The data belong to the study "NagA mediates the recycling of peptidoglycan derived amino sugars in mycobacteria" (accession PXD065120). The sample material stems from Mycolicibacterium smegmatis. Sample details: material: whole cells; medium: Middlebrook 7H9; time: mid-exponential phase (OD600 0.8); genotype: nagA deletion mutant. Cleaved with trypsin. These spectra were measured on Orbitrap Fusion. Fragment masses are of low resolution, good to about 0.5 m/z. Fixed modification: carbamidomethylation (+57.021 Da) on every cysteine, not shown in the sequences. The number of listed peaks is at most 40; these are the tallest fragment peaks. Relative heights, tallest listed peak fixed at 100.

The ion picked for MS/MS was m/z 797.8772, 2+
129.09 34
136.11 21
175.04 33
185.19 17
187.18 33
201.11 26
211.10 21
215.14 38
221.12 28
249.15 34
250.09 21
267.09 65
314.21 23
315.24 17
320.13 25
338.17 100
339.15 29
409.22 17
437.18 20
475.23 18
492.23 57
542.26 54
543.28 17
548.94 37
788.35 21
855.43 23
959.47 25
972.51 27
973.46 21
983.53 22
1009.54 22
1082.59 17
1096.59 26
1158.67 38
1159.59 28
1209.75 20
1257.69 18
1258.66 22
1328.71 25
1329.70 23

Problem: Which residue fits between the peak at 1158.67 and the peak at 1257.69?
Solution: With a residue mass of 99.07, valine (V) matches the gap of 99.02.

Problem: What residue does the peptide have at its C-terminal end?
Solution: Arginine, symbol R.

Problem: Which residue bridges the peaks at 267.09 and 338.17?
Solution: Measured gap 71.08 versus residue mass 71.04: a match to alanine (A).

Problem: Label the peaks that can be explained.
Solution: 136.11 = imm. Y, 175.04 = y1, 249.15 = b2-H2O, 267.09 = b2, 320.13 = b3-H2O, 338.17 = b3, 409.22 = a4, 437.18 = b4, 542.26 = y4, 543.28 = y4 M+1, 788.35 = y6, 972.51 = y8, 973.46 = y8 M+1, 1158.67 = y9, 1159.59 = y9 M+1, 1257.69 = y10, 1328.71 = y11, 1329.70 = y11 M+1

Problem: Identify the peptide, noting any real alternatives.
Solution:
- EHAVWALMDYGFR: high

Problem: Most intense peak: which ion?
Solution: What appears at m/z 338.17 is b3, namely the first 3 residues (EHA), charge 1+.

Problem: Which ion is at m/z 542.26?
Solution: The peak at m/z 542.26 is assigned to y4, which represents the last 4 residues (YGFR), charge 1+.